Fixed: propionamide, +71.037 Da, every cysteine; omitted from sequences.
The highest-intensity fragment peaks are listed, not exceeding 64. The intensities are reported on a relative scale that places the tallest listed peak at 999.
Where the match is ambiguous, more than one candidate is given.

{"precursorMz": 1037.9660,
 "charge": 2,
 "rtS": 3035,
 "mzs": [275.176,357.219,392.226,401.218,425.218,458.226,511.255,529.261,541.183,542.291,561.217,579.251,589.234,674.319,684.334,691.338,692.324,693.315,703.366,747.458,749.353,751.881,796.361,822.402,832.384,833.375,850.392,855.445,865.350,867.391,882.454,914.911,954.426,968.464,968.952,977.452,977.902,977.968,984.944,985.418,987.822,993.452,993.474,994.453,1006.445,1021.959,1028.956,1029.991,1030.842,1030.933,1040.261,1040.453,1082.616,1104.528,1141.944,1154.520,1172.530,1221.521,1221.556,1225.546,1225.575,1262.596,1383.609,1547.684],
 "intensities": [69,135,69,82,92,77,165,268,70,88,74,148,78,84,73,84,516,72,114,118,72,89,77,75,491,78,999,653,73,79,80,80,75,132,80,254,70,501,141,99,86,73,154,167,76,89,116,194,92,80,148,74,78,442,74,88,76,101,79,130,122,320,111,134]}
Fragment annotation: y6 867.391; y7 +S 954.426; y10 +PSS 1225.546; y12 +GT 1383.609; b5 529.261; b6 +Y 692.324; b7 +G 749.353; b8 +T 850.392; y17-H2O 2+ 993.452; b5-H2O 511.255; b6-H2O 674.319; b8-H2O 832.384; b8-NH3 833.375; precursor-H2O 2+ 1028.956; internal SEQI 458.226
Shortlist:
1) ASEQIYGTPSSSP(+15.99)YECLR: 0.25
Observed mass: 2073.917 Da

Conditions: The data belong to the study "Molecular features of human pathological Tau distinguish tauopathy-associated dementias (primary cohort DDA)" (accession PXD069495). Sample from Homo sapiens. Sample conditions: material: cerebral cortex; clinical group: chronic traumatic encephalopathy; extract: sarkosyl-insoluble fraction. Cleavage enzyme: trypsin. The instrument used was timsTOF Pro.